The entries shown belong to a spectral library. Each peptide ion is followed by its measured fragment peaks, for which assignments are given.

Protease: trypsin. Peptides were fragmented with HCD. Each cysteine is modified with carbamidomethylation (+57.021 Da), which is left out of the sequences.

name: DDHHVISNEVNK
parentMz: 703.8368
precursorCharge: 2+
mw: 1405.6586
mz: [604.248, 505.180, 1047.443, 477.185, 261.156, 368.122, 803.432, 902.491, 717.330, 226.120, 275.125, 1039.547, 690.344, 520.283, 1014.201, 244.130, 865.841, 350.108, 170.195, 543.281, 804.415, 696.740, 1328.496, 263.973, 290.382]
intensity: [100, 85, 64, 58, 54, 53, 52, 44, 41, 40, 40, 36, 34, 33, 31, 30, 29, 29, 28, 28, 28, 28, 27, 27, 25]
assignment: ["b5+", "b4+", "b9+", "a4+", "y2+", "b3+", "y7+", "y8+", "b6+", null, "internal HH", "y9+", "y6+", "y9++", null, "y2-NH3+", null, "b3-H2O+", null, null, null, null, null, null, null]
Probability: 0.99

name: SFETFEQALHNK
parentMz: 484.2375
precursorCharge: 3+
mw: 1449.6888
mz: [207.113, 171.149, 156.076, 199.144, 261.156, 839.441, 398.217, 228.133, 221.129, 162.092, 319.139, 707.344, 655.333, 249.123, 512.771, 235.108, 411.214, 511.296, 277.117, 953.509, 626.330, 710.393, 447.237, 693.368, 582.340, 266.160, 360.155, 584.294, 768.420, 252.109, 562.303, 257.126, 840.433, 185.093, 477.260, 590.819, 1024.530, 493.756, 233.166, 986.512, 445.218, 706.397, 451.499, 504.268, 183.113, 559.310, 244.126, 439.227, 322.187, 257.095, 420.224, 804.389, 186.087, 613.340, 158.081, 337.199, 1197.192, 611.170, 171.112]
intensity: [100, 75, 27, 26, 19, 19, 19, 18, 14, 13, 13, 12, 12, 12, 11, 11, 9, 9, 8, 8, 8, 8, 8, 8, 7, 7, 7, 7, 7, 6, 6, 6, 6, 6, 6, 5, 5, 5, 5, 5, 5, 5, 5, 5, 5, 5, 5, 4, 4, 4, 4, 4, 4, 4, 4, 4, 4, 4, 4]
assignment: ["a2+", null, null, null, "y2+", "y7+", "y3+", null, null, null, null, null, null, null, null, "b2+", "y7-H2O++", "y4+", null, null, null, "y6+", null, "y6-NH3+", "y5+", null, null, null, null, null, null, null, null, null, null, null, null, "y8++", null, "y8+", null, null, null, null, null, null, "y2-NH3+", null, "internal ALH", null, "y7++", null, null, null, null, null, null, null, null]
Probability: 0.99